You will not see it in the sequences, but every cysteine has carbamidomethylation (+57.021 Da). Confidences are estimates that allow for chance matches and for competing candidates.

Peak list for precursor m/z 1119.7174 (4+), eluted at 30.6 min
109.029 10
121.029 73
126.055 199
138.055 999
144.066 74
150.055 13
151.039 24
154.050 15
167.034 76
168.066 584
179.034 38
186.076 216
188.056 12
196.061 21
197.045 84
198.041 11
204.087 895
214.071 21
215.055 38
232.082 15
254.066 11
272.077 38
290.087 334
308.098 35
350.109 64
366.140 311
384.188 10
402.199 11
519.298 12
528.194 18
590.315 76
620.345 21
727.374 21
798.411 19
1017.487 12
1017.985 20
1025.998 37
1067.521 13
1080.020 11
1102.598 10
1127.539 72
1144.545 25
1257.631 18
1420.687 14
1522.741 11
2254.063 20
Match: SSLNQTYICSVAHPASSTK plus an N-glycan near 2425 Da; its composition is open
Probability: 0.90
Peak assignments: 590.32 y6, 727.37 y7 +H, 798.41 y8 +A, 1144.55 y11 +CSV, 1257.63 y12 +I, 1420.69 y13 +Y, 402.20 b4, 384.19 b4-H2O, 138.06 HexNAc fragment, 144.07 HexNAc fragment, 168.07 HexNAc-2H2O, 186.08 HexNAc-H2O, 204.09 HexNAc, 366.14 HexHexNAc, 528.19 Hex2HexNAc, 1026.00 Y0++, 1127.54 Y1++, 2254.06 Y1

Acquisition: Sample origin: Equus caballus. The sample: material: synovial fluid; extract: native (no depletion). The peptides result from digestion with trypsin. Analysis was carried out on Q Exactive.